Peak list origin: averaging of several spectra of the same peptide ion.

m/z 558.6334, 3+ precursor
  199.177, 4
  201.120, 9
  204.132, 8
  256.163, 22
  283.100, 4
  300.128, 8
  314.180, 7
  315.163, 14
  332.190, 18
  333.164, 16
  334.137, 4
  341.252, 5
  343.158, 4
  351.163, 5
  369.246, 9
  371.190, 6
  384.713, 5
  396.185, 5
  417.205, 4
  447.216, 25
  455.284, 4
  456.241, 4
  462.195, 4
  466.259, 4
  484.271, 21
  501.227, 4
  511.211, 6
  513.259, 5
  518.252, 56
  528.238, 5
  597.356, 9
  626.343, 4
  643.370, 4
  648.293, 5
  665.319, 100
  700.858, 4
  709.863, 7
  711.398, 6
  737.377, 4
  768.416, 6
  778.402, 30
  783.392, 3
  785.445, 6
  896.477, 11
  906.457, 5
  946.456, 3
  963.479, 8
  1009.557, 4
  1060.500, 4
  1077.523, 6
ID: AALLDINGQIFADQGK
Confidence: high
Modifications: none
Chemical formula: C74H120N20O24
Monoisotopic mass: 1672.8784 Da
Source protein: Malate dehydrogenase [NADP], chloroplastic (P15719)
Location: 184-199
Organism: Zea mays
Residues whose order the peaks leave open: A1-L3, G15-K16
Identified fragments:
204.132,y2
332.190,y3
447.216,y4
518.252,y5
665.319,y6
333.164,y6^2
778.402,y7
906.457,y8
963.479,y9
1077.523,y10
709.863,y13^2
256.163,b3
369.246,b4
484.271,b5
597.356,b6
711.398,b7
768.416,b8
896.477,b9
1009.557,b10
314.180,y3-18
315.163,y3-17
501.227,y5-17
648.293,y6-17
946.456,y9-17
1060.500,y10-17
700.858,y13-18^2
466.259,b5-18
341.252,a4
300.128,int NGQ
334.137,int FAD
343.158,int DIN
455.284,int LLDI
456.241,int LDIN
462.195,int FADQ

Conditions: Taxonomy: Zea mays. Fragmentation was carried out by CID.